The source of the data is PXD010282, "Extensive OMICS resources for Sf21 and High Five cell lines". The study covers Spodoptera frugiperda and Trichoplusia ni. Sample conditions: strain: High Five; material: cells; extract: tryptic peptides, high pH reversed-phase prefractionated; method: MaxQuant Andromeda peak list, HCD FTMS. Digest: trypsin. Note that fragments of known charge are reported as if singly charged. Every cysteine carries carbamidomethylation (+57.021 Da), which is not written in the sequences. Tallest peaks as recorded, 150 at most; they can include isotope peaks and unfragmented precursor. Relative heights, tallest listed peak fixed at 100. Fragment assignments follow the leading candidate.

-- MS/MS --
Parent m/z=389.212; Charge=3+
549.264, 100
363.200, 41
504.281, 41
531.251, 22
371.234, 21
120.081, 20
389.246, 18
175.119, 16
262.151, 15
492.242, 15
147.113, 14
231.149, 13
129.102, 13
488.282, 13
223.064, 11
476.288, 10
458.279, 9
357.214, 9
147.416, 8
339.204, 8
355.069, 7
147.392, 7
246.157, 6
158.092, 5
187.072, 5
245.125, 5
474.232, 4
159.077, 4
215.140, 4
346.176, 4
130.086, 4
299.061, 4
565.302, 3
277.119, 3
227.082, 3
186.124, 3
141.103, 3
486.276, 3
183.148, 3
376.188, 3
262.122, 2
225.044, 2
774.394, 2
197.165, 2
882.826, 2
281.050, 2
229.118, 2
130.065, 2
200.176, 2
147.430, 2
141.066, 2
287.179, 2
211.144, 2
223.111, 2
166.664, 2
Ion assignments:
y1: 175.119
y2: 262.151
y3: 363.200
y4: 492.242
y5: 549.264
b3: 357.214
b4: 504.281
y1-NH3: 158.092
y2-NH3: 245.125
y3-NH3: 346.176
y4-H2O: 474.232
y5-H2O: 531.251
b2-NH3: 211.144
b3-H2O: 339.204
b4-H2O: 486.276
a2: 200.176
a4: 476.288
GE-CO internal: 159.077
GE internal: 187.072
VE internal: 229.118
EF internal: 277.119
VEF internal: 376.188
imm(F): 120.081
Potential peptides:
1) KVEFIGETSR (0.99)
Formula: C51H84N14O17
Backbone bonds with an ion: 7 of 9
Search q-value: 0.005